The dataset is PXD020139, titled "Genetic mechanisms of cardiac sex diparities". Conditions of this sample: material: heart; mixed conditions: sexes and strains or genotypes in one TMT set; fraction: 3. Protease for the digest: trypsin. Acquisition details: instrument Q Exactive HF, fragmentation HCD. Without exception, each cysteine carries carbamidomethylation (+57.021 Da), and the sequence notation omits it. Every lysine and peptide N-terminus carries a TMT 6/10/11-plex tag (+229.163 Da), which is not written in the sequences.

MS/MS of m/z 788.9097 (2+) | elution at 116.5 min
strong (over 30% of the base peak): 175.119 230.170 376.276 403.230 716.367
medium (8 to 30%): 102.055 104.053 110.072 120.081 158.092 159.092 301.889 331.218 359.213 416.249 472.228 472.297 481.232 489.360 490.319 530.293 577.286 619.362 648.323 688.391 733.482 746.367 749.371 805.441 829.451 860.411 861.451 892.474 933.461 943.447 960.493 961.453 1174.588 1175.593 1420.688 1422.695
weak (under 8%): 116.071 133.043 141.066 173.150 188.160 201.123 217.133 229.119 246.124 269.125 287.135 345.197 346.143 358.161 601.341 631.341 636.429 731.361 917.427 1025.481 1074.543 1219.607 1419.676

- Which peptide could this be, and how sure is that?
  1) EIEDLMVDVER | 99%

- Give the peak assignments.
  230.170 [tag ion], 175.119 [y1], 716.367 [b4], 403.230 [y3], 359.213 [b1], 829.451 [b5], 861.451 [y7], 331.218 [a1], 102.055 [Imm-E], 960.493 [b6], 104.053 [Imm-M], 1175.593 [b8 isotope], 472.297 [b2], 1174.588 [b8], 158.092 [y1-NH3], 358.161 [int IED], 287.135 [y2-NH3], 601.341 [b3], 346.143 [int MVD]

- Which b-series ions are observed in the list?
  b1, b2, b3, b4, b5, b6 and b8.

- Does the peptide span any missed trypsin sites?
  It has none.

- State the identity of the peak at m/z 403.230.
  You are looking at y3 at m/z 403.230, which corresponds to the last 3 residues (VER), charge 1+.